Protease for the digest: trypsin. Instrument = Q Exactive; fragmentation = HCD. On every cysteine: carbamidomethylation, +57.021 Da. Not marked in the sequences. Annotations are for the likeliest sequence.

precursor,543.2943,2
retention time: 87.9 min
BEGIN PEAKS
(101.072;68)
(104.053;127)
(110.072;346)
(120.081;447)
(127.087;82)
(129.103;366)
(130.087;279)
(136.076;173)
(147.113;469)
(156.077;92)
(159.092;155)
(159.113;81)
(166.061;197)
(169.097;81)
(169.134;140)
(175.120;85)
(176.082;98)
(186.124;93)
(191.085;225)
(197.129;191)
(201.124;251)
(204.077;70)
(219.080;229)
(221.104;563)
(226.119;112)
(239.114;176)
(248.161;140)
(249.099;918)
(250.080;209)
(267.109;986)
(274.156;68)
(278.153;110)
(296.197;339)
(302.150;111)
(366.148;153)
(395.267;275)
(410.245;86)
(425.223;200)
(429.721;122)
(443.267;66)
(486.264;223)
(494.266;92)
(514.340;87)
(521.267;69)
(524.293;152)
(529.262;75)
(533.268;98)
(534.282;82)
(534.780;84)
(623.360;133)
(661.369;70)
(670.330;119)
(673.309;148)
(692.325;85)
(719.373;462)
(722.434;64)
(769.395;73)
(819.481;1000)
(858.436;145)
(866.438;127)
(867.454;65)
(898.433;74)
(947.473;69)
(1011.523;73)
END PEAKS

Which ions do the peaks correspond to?
147.113 (y1); 278.153 (y2); 425.223 (y3); 524.293 (y4); 623.360 (y5); 722.434 (y6); 819.481 (y7); 410.245 (y7^2); 267.109 (b2); 661.369 (b6); 129.103 (y1-H2O); 130.087 (y1-NH3); 249.099 (b2-H2O); 239.114 (a2); 534.780 (p-NH3^2); 169.134 (int PV-CO); 197.129 (int PV); 296.197 (int PVV); 395.267 (int PVVV); 104.053 (imm M); 110.072 (imm H); 120.081 (imm F)

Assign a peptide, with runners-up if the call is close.
#1 EHPVVVFMK: very strong, 99%
Looks chimeric with: VSGGWELEVHGTEAR (3+), giving 175.120 (y1); 533.268 (y5); 670.330 (y6); 769.395 (y7); 898.433 (y8); 1011.523 (y9)